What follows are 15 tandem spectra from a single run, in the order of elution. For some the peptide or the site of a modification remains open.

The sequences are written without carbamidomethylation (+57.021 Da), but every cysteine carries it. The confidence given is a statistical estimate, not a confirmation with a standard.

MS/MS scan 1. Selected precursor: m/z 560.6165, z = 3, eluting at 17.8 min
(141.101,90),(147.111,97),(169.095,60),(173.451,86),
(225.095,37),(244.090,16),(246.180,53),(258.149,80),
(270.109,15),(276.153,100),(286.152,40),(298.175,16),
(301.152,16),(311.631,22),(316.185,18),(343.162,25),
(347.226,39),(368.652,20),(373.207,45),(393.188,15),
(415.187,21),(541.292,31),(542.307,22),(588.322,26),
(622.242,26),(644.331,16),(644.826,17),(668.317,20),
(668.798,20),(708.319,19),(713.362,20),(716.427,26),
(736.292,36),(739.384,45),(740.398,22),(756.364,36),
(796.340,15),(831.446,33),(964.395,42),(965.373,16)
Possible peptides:
* [Delta:H(2)C(2)]-AASHNDNLDKNEVVK (prob. 85%)
* other (prob. 15%)
Monoisotopic mass: 1678.8275 Da; Precursor error: +0.1 ppm; Species: Fusobacterium nucleatum; Neutral mass: 1678.828 Da
Assignments:
(141.101,90) = a2,(147.111,97) = y1,(169.095,60) = b2,(173.451,86) = ?,
(225.095,37) = ?,(244.090,16) = ?,(246.180,53) = y2,(258.149,80) = ?,
(270.109,15) = ?,(276.153,100) = ?,(286.152,40) = y5-NH3++,(298.175,16) = ?,
(301.152,16) = ?,(311.631,22) = b6++,(316.185,18) = ?,(343.162,25) = ?,
(347.226,39) = ?,(368.652,20) = b7++,(373.207,45) = ?,(393.188,15) = b4,
(415.187,21) = ?,(541.292,31) = ?,(542.307,22) = ?,(588.322,26) = y5,
(622.242,26) = b6,(644.331,16) = y11++,(644.826,17) = ?,(668.317,20) = ?,
(668.798,20) = ?,(708.319,19) = ?,(713.362,20) = ?,(716.427,26) = y6,
(736.292,36) = b7,(739.384,45) = ?,(740.398,22) = ?,(756.364,36) = y13++,
(796.340,15) = ?,(831.446,33) = y7,(964.395,42) = b9,(965.373,16) = ?

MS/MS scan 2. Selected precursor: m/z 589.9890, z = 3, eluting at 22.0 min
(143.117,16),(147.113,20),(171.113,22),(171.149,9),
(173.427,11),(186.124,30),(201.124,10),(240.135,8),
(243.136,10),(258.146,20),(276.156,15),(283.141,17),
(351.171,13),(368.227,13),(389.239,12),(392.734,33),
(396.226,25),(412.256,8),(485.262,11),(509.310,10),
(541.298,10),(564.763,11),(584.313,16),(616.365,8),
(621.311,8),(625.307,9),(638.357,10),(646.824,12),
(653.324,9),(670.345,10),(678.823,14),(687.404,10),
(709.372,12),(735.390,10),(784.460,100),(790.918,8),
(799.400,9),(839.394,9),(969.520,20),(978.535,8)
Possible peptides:
* [Acetyl]-KQLEEEGKPANIIEK (prob. 90%)
Monoisotopic mass: 1766.9414 Da; Precursor error: +2.1 ppm; Species: Fusobacterium nucleatum; Neutral mass: 1766.945 Da
Assignments:
(143.117,16) = a1,(147.113,20) = y1,(171.113,22) = b1,(171.149,9) = ?,
(173.427,11) = ?,(186.124,30) = GK internal,(201.124,10) = ?,(240.135,8) = ?,
(243.136,10) = LE internal,(258.146,20) = y2-H2O,(276.156,15) = y2,(283.141,17) = PAN internal,
(351.171,13) = ?,(368.227,13) = ?,(389.239,12) = y3,(392.734,33) = y7++,
(396.226,25) = PANI internal,(412.256,8) = b3,(485.262,11) = ?,(509.310,10) = PANII internal,
(541.298,10) = b4,(564.763,11) = ?,(584.313,16) = parent-NH3+++,(616.365,8) = y5,
(621.311,8) = ?,(625.307,9) = b11-NH3++,(638.357,10) = ?,(646.824,12) = ?,
(653.324,9) = ?,(670.345,10) = b5,(678.823,14) = ?,(687.404,10) = y6,
(709.372,12) = ?,(735.390,10) = y13++,(784.460,100) = y7,(790.918,8) = y14-NH3++,
(799.400,9) = ?,(839.394,9) = ?,(969.520,20) = ?,(978.535,8) = ?

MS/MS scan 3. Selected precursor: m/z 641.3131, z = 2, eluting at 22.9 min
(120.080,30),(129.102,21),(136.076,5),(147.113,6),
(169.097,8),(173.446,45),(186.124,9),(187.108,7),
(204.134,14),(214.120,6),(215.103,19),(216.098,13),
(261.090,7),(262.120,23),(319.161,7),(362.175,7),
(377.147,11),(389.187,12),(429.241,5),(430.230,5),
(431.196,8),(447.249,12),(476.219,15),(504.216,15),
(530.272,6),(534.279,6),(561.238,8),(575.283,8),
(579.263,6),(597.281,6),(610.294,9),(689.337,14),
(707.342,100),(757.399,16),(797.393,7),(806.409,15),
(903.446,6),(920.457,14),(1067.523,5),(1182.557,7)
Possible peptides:
* VDFNVPM[Dioxidation]KDGK (prob. 90%)
Monoisotopic mass: 1280.6071 Da; Precursor error: +3.6 ppm; Species: Fusobacterium nucleatum; Neutral mass: 1280.612 Da
Assignments:
(120.080,30) = Imm-F,(129.102,21) = y1-H2O,(136.076,5) = ?,(147.113,6) = y1,
(169.097,8) = ?,(173.446,45) = ?,(186.124,9) = y2-H2O,(187.108,7) = a2,
(204.134,14) = y2,(214.120,6) = NV internal,(215.103,19) = b2,(216.098,13) = ?,
(261.090,7) = PM[Dioxidation] internal,(262.120,23) = FN internal,(319.161,7) = y3,(362.175,7) = b3,
(377.147,11) = DFN internal,(389.187,12) = PM[Dioxidation]K internal,(429.241,5) = y4-H2O,(430.230,5) = y4-NH3,
(431.196,8) = ?,(447.249,12) = y4,(476.219,15) = b4,(504.216,15) = PM[Dioxidation]KD internal,
(530.272,6) = ?,(534.279,6) = ?,(561.238,8) = PM[Dioxidation]KDG internal,(575.283,8) = b5,
(579.263,6) = ?,(597.281,6) = ?,(610.294,9) = y5,(689.337,14) = y6-H2O,
(707.342,100) = y6,(757.399,16) = ?,(797.393,7) = ?,(806.409,15) = y7,
(903.446,6) = ?,(920.457,14) = y8,(1067.523,5) = y9,(1182.557,7) = y10

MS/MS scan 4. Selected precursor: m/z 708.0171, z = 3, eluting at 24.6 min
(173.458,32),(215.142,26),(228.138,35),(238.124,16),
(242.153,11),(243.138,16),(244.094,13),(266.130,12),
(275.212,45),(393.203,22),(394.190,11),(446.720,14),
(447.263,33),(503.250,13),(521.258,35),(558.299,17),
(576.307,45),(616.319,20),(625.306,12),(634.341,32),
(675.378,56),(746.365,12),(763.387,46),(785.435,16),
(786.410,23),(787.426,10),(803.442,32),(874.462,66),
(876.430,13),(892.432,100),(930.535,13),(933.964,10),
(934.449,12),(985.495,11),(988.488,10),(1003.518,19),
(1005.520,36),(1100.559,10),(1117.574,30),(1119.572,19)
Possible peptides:
* [Acetyl]-NVHQLEELNEAQVEGDKK (prob. 90%)
Monoisotopic mass: 2121.0338 Da; Precursor error: -2.1 ppm; Species: Fusobacterium nucleatum; Neutral mass: 2121.029 Da
Assignments:
(173.458,32) = ?,(215.142,26) = LE-CO internal,(228.138,35) = a2,(238.124,16) = b2-H2O,
(242.153,11) = QL internal,(243.138,16) = LE internal,(244.094,13) = ?,(266.130,12) = HQ internal,
(275.212,45) = y2,(393.203,22) = ?,(394.190,11) = ?,(446.720,14) = b7++,
(447.263,33) = y4,(503.250,13) = b4-H2O,(521.258,35) = b4,(558.299,17) = y5-H2O,
(576.307,45) = y5,(616.319,20) = b5-H2O,(625.306,12) = ?,(634.341,32) = b5,
(675.378,56) = y6,(746.365,12) = b6-NH3,(763.387,46) = b6,(785.435,16) = y7-H2O,
(786.410,23) = y7-NH3,(787.426,10) = ?,(803.442,32) = y7,(874.462,66) = y8,
(876.430,13) = ?,(892.432,100) = b7,(930.535,13) = ?,(933.964,10) = y16++,
(934.449,12) = ?,(985.495,11) = y9-H2O,(988.488,10) = b17++,(1003.518,19) = y9,
(1005.520,36) = b8,(1100.559,10) = ?,(1117.574,30) = y10,(1119.572,19) = b9

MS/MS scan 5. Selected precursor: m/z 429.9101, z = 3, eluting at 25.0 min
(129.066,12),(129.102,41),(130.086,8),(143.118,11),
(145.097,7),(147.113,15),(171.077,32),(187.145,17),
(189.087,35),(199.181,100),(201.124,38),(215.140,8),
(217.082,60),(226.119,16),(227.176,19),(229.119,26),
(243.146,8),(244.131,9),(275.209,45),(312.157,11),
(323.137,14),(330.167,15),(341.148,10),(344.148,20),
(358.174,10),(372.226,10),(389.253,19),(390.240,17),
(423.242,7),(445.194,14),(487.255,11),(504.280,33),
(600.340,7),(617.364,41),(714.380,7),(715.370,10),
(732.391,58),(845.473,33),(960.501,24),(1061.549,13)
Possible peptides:
* IITDLDLNN[Deamidated]KK (prob. 40%)
* IITDLDLN[Deamidated]NKK (prob. 30%)
* LITDLDLN[Deamidated]NKK (prob. 30%)
Neutral mass: 1286.708 Da
Assignments (best match):
(129.066,12) = ?,(129.102,41) = y1-H2O,(130.086,8) = y1-NH3,(143.118,11) = ?,
(145.097,7) = ?,(147.113,15) = y1,(171.077,32) = ?,(187.145,17) = IT-CO internal,
(189.087,35) = TD-CO internal,(199.181,100) = a2,(201.124,38) = DL-CO internal,(215.140,8) = IT internal,
(217.082,60) = TD internal,(226.119,16) = ?,(227.176,19) = b2,(229.119,26) = DL internal,
(243.146,8) = ?,(244.131,9) = y4-NH3++,(275.209,45) = y2,(312.157,11) = ITD-H2O internal,
(323.137,14) = ?,(330.167,15) = ITD internal,(341.148,10) = ?,(344.148,20) = DLD internal,
(358.174,10) = NN[Deamidated]K internal,(372.226,10) = y3-H2O,(389.253,19) = ?,(390.240,17) = y3,
(423.242,7) = y7++,(445.194,14) = TDLD internal,(487.255,11) = y4-NH3,(504.280,33) = y4,
(600.340,7) = y5-NH3,(617.364,41) = y5,(714.380,7) = y6-H2O,(715.370,10) = y6-NH3,
(732.391,58) = y6,(845.473,33) = y7,(960.501,24) = y8,(1061.549,13) = y9

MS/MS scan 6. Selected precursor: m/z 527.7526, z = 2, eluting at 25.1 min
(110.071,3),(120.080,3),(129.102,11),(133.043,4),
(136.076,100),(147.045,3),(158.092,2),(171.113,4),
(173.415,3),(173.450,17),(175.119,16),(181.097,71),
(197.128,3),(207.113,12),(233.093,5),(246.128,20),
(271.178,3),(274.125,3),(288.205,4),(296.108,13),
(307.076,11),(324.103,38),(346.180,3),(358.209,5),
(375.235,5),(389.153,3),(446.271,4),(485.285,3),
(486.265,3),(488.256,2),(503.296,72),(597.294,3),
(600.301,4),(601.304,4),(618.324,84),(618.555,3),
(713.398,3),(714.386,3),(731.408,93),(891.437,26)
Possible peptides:
* YCIN[Deamidated]GASLR (prob. 99%)
Monoisotopic mass: 1053.4913 Da; Precursor error: -0.6 ppm; Species: Fusobacterium nucleatum; Neutral mass: 1053.491 Da
Assignments:
(110.071,3) = ?,(120.080,3) = ?,(129.102,11) = ?,(133.043,4) = Imm-C(cam),
(136.076,100) = Imm-Y,(147.045,3) = ?,(158.092,2) = y1-NH3,(171.113,4) = ?,
(173.415,3) = ?,(173.450,17) = ?,(175.119,16) = y1,(181.097,71) = ?,
(197.128,3) = ?,(207.113,12) = ?,(233.093,5) = ?,(246.128,20) = CI-CO internal,
(271.178,3) = y2-NH3,(274.125,3) = CI internal,(288.205,4) = y2,(296.108,13) = a2,
(307.076,11) = ?,(324.103,38) = b2,(346.180,3) = ?,(358.209,5) = y3-NH3,
(375.235,5) = y3,(389.153,3) = CIN[Deamidated] internal,(446.271,4) = y4,(485.285,3) = y5-H2O,
(486.265,3) = y5-NH3,(488.256,2) = ?,(503.296,72) = y5,(597.294,3) = ?,
(600.301,4) = ?,(601.304,4) = ?,(618.324,84) = y6,(618.555,3) = ?,
(713.398,3) = y7-H2O,(714.386,3) = y7-NH3,(731.408,93) = y7,(891.437,26) = y8

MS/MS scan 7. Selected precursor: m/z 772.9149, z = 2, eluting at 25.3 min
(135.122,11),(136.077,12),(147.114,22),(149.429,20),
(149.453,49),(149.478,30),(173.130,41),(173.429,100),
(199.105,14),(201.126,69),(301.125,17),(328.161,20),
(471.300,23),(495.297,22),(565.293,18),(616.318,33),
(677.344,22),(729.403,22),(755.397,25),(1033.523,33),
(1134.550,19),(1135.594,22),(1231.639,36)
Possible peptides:
* TVLPTN[Deamidated]QIEQVSSK (prob. 80%)
* TVLPTNQ[Deamidated]IEQVSSK (prob. 15%)
The doubt is over which residue is modified.
Species: Fusobacterium nucleatum; Neutral mass: 1543.815 Da
Assignments (best match):
(135.122,11) = ?,(136.077,12) = ?,(147.114,22) = y1,(149.429,20) = ?,
(149.453,49) = ?,(149.478,30) = ?,(173.130,41) = a2,(173.429,100) = ?,
(199.105,14) = ?,(201.126,69) = b2,(301.125,17) = ?,(328.161,20) = ?,
(471.300,23) = ?,(495.297,22) = ?,(565.293,18) = ?,(616.318,33) = y11++,
(677.344,22) = y6,(729.403,22) = ?,(755.397,25) = b7,(1033.523,33) = y9,
(1134.550,19) = y10,(1135.594,22) = ?,(1231.639,36) = y11

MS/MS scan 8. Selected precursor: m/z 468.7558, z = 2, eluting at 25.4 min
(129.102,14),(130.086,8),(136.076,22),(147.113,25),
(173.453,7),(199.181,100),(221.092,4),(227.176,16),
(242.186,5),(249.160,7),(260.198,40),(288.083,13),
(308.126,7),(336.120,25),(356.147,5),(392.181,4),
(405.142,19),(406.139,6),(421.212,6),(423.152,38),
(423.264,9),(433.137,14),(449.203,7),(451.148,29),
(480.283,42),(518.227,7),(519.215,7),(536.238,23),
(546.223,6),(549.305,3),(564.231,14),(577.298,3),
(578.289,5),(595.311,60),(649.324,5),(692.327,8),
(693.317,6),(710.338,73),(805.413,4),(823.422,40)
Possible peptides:
* ILDN[Deamidated]GYIK (prob. 99%)
Monoisotopic mass: 935.4964 Da; Precursor error: +0.7 ppm; Species: Fusobacterium nucleatum; Neutral mass: 935.497 Da
Assignments:
(129.102,14) = y1-H2O,(130.086,8) = y1-NH3,(136.076,22) = Imm-Y,(147.113,25) = y1,
(173.453,7) = ?,(199.181,100) = a2,(221.092,4) = GY internal,(227.176,16) = b2,
(242.186,5) = y2-H2O,(249.160,7) = ?,(260.198,40) = y2,(288.083,13) = DN[Deamidated]G internal,
(308.126,7) = ?,(336.120,25) = N[Deamidated]GY internal,(356.147,5) = ?,(392.181,4) = ?,
(405.142,19) = ?,(406.139,6) = ?,(421.212,6) = ?,(423.152,38) = ?,
(423.264,9) = y3,(433.137,14) = ?,(449.203,7) = N[Deamidated]GYI internal,(451.148,29) = DN[Deamidated]GY internal,
(480.283,42) = y4,(518.227,7) = ?,(519.215,7) = ?,(536.238,23) = ?,
(546.223,6) = ?,(549.305,3) = ?,(564.231,14) = ?,(577.298,3) = ?,
(578.289,5) = y5-NH3,(595.311,60) = y5,(649.324,5) = ?,(692.327,8) = y6-H2O,
(693.317,6) = y6-NH3,(710.338,73) = y6,(805.413,4) = y7-H2O,(823.422,40) = y7

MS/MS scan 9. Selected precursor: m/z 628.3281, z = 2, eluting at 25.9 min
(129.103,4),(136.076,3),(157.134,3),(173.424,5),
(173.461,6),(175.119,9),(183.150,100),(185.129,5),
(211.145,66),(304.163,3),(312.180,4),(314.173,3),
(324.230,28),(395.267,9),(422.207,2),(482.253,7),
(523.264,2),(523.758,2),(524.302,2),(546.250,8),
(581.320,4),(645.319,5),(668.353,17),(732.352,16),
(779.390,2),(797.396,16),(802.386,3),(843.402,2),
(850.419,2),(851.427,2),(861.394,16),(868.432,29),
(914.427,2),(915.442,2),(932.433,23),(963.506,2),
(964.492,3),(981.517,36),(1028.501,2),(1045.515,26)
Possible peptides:
* [Delta:H(2)C(2)]-AILAESVSM[Oxidation]HR (prob. 85%)
* other (prob. 15%)
Monoisotopic mass: 1254.6391 Da; Precursor error: +2.1 ppm; Species: Fusobacterium nucleatum; Neutral mass: 1254.642 Da
Assignments:
(129.103,4) = ?,(136.076,3) = ?,(157.134,3) = LA-CO internal,(173.424,5) = ?,
(173.461,6) = ?,(175.119,9) = y1,(183.150,100) = a2,(185.129,5) = LA internal,
(211.145,66) = b2,(304.163,3) = ?,(312.180,4) = y2,(314.173,3) = LAE internal,
(324.230,28) = b3,(395.267,9) = b4,(422.207,2) = ?,(482.253,7) = y4-CH4SO,
(523.264,2) = y9++,(523.758,2) = ?,(524.302,2) = ?,(546.250,8) = y4,
(581.320,4) = y5-CH4SO,(645.319,5) = y5,(668.353,17) = y6-CH4SO,(732.352,16) = y6,
(779.390,2) = ?,(797.396,16) = y7-CH4SO,(802.386,3) = ?,(843.402,2) = ?,
(850.419,2) = ?,(851.427,2) = ?,(861.394,16) = y7,(868.432,29) = y8-CH4SO,
(914.427,2) = y8-H2O,(915.442,2) = ?,(932.433,23) = y8,(963.506,2) = ?,
(964.492,3) = ?,(981.517,36) = y9-CH4SO,(1028.501,2) = y9-NH3,(1045.515,26) = y9

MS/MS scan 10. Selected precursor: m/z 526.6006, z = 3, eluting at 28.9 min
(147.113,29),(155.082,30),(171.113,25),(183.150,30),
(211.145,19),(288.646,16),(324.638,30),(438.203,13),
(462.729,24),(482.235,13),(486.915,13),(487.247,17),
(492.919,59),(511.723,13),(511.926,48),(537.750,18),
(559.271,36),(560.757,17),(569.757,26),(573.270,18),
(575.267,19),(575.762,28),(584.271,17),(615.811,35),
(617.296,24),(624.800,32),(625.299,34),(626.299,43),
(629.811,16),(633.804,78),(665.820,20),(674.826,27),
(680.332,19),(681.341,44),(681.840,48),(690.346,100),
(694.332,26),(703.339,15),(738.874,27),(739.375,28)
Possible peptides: none found
Neutral mass: 1576.780 Da

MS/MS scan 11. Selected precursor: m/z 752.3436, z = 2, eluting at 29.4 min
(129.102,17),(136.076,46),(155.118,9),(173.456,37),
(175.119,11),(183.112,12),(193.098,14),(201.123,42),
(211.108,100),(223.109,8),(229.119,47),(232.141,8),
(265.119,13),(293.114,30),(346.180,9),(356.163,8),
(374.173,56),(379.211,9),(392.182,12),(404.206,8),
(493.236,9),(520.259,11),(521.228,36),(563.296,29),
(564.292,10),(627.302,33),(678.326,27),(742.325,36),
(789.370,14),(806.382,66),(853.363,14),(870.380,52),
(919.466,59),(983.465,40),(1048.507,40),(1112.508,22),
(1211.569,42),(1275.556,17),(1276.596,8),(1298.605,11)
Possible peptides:
* [Acetyl]-VSYEIQDTM[Oxidation]FGR (prob. 90%)
Monoisotopic mass: 1502.6711 Da; Precursor error: +1.0 ppm; Species: Fusobacterium nucleatum; Neutral mass: 1502.673 Da
Assignments:
(129.102,17) = ?,(136.076,46) = Imm-Y,(155.118,9) = ?,(173.456,37) = ?,
(175.119,11) = y1,(183.112,12) = ?,(193.098,14) = ?,(201.123,42) = a2,
(211.108,100) = b2-H2O,(223.109,8) = ?,(229.119,47) = b2,(232.141,8) = y2,
(265.119,13) = YE-CO internal,(293.114,30) = YE internal,(346.180,9) = ?,(356.163,8) = ?,
(374.173,56) = b3-H2O,(379.211,9) = y3,(392.182,12) = b3,(404.206,8) = ?,
(493.236,9) = ?,(520.259,11) = ?,(521.228,36) = b4,(563.296,29) = y5-CH4SO,
(564.292,10) = ?,(627.302,33) = y5,(678.326,27) = y6-CH4SO,(742.325,36) = y6,
(789.370,14) = ?,(806.382,66) = y7-CH4SO,(853.363,14) = y7-NH3,(870.380,52) = y7,
(919.466,59) = y8-CH4SO,(983.465,40) = y8,(1048.507,40) = y9-CH4SO,(1112.508,22) = y9,
(1211.569,42) = y10-CH4SO,(1275.556,17) = y10,(1276.596,8) = ?,(1298.605,11) = y11-CH4SO

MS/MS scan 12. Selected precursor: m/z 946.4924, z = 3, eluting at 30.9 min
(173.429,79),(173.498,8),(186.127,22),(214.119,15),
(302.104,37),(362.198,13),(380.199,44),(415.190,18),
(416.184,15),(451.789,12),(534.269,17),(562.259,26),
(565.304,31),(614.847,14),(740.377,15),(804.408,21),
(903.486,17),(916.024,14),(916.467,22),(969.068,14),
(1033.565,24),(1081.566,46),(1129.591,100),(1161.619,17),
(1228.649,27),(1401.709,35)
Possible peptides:
* ADDLFIPEHQLESIVPEVKEERDK selected as M+1 (prob. 45%)
* ADDLFLPEHQLESIVPEVKEERDK selected as M+1 (prob. 45%)
These differ only by I and L, which have the same mass.
Neutral mass: 2836.455 Da (M+1 peak)
Assignments (best match):
(173.429,79) = ?,(173.498,8) = ?,(186.127,22) = ?,(214.119,15) = ?,
(302.104,37) = b3,(362.198,13) = ?,(380.199,44) = ?,(415.190,18) = b4,
(416.184,15) = ?,(451.789,12) = ?,(534.269,17) = ?,(562.259,26) = b5,
(565.304,31) = y9++,(614.847,14) = y10++,(740.377,15) = ?,(804.408,21) = y6,
(903.486,17) = y7,(916.024,14) = ?,(916.467,22) = ?,(969.068,14) = ?,
(1033.565,24) = ?,(1081.566,46) = y18++,(1129.591,100) = y9,(1161.619,17) = ?,
(1228.649,27) = y10,(1401.709,35) = ?

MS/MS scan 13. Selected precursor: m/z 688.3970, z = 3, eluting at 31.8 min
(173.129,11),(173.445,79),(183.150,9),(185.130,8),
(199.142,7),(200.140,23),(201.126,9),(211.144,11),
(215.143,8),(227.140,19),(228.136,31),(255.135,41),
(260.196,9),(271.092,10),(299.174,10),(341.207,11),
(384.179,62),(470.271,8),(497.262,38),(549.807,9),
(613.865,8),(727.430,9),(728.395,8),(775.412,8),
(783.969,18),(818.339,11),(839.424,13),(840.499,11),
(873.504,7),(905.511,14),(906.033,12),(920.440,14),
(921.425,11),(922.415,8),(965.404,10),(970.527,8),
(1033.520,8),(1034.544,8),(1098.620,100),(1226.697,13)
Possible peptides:
* [Delta:H(2)C(2)]-IDEIINIKPEIDRVEIK (prob. 40%)
* other (prob. 60%)
Neutral mass: 2062.169 Da
Assignments:
(173.129,11) = ?,(173.445,79) = ?,(183.150,9) = ?,(185.130,8) = ?,
(199.142,7) = ?,(200.140,23) = IN-CO internal,(201.126,9) = ?,(211.144,11) = ?,
(215.143,8) = ?,(227.140,19) = a2,(228.136,31) = IN internal,(255.135,41) = b2,
(260.196,9) = y2,(271.092,10) = ?,(299.174,10) = ?,(341.207,11) = ?,
(384.179,62) = b3,(470.271,8) = ?,(497.262,38) = b4,(549.807,9) = y9++,
(613.865,8) = y10++,(727.430,9) = y12++,(728.395,8) = ?,(775.412,8) = ?,
(783.969,18) = y13++,(818.339,11) = ?,(839.424,13) = ?,(840.499,11) = y14++,
(873.504,7) = ?,(905.511,14) = ?,(906.033,12) = ?,(920.440,14) = ?,
(921.425,11) = ?,(922.415,8) = ?,(965.404,10) = ?,(970.527,8) = ?,
(1033.520,8) = ?,(1034.544,8) = ?,(1098.620,100) = y9,(1226.697,13) = y10

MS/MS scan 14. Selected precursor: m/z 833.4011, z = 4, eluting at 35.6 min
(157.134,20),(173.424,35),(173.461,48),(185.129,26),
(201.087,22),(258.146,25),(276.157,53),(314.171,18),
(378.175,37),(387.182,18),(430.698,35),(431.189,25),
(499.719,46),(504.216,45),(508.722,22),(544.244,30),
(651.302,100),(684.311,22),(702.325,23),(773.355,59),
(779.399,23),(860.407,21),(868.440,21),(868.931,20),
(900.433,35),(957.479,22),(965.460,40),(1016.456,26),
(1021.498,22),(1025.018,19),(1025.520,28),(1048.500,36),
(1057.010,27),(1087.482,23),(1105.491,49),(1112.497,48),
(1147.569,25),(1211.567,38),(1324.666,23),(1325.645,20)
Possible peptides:
* IAM[Oxidation]GDPTASSSAIAELTNMLLVM[Dioxidation]GEKPYDEK (prob. 25%)
* IAM[Oxidation]GDPTASSSAIAELTNM[Dioxidation]LLVMGEKPYDEK (prob. 15%)
* other (prob. 60%)
The doubt is over which residue is modified.
Neutral mass: 3329.575 Da
Assignments (best match):
(157.134,20) = a2,(173.424,35) = ?,(173.461,48) = ?,(185.129,26) = b2,
(201.087,22) = AE internal,(258.146,25) = y2-H2O,(276.157,53) = y2,(314.171,18) = IAE internal,
(378.175,37) = ?,(387.182,18) = ?,(430.698,35) = ?,(431.189,25) = ?,
(499.719,46) = ?,(504.216,45) = b5,(508.722,22) = ?,(544.244,30) = ?,
(651.302,100) = y5,(684.311,22) = b7-H2O,(702.325,23) = b7,(773.355,59) = b8,
(779.399,23) = y6,(860.407,21) = ?,(868.440,21) = ?,(868.931,20) = ?,
(900.433,35) = y15++,(957.479,22) = ?,(965.460,40) = y8,(1016.456,26) = ?,
(1021.498,22) = y17++,(1025.018,19) = ?,(1025.520,28) = ?,(1048.500,36) = y18-NH3++,
(1057.010,27) = y18++,(1087.482,23) = b12-H2O,(1105.491,49) = b12,(1112.497,48) = ?,
(1147.569,25) = ?,(1211.567,38) = ?,(1324.666,23) = ?,(1325.645,20) = ?

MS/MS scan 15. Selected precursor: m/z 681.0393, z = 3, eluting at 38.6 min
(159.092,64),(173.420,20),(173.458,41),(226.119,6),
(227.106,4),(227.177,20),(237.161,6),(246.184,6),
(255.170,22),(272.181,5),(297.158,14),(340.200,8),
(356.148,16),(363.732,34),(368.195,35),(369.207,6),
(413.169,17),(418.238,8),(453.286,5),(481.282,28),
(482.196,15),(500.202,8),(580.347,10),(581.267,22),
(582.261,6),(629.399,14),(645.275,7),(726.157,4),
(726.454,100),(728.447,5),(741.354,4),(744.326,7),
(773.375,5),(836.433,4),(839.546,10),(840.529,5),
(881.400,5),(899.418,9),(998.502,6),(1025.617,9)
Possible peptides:
* [Acetyl]-LVYPEEGSVWLPGAAAIVK (prob. 40%)
* other (prob. 60%)
Neutral mass: 2040.096 Da
Assignments:
(159.092,64) = Imm-W,(173.420,20) = ?,(173.458,41) = ?,(226.119,6) = PGA internal,
(227.106,4) = ?,(227.177,20) = a2,(237.161,6) = b2-H2O,(246.184,6) = y2,
(255.170,22) = b2,(272.181,5) = ?,(297.158,14) = PGAA internal,(340.200,8) = ?,
(356.148,16) = PEE internal,(363.732,34) = y8++,(368.195,35) = PGAAA internal,(369.207,6) = ?,
(413.169,17) = PEEG internal,(418.238,8) = b3,(453.286,5) = ?,(481.282,28) = PGAAAI internal,
(482.196,15) = ?,(500.202,8) = PEEGS internal,(580.347,10) = ?,(581.267,22) = ?,
(582.261,6) = ?,(629.399,14) = y7,(645.275,7) = ?,(726.157,4) = ?,
(726.454,100) = y8,(728.447,5) = ?,(741.354,4) = ?,(744.326,7) = ?,
(773.375,5) = b6,(836.433,4) = ?,(839.546,10) = y9,(840.529,5) = ?,
(881.400,5) = ?,(899.418,9) = b8-H2O,(998.502,6) = b9-H2O,(1025.617,9) = y10

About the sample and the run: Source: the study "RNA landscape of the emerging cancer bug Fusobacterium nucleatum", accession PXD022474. Sample origin: Fusobacterium nucleatum subsp. nucleatum ATCC 23726. The sample: strain: ATCC 23726. Digested with trypsin. Mass spectrometer: Orbitrap Fusion. Fragmentation method: HCD.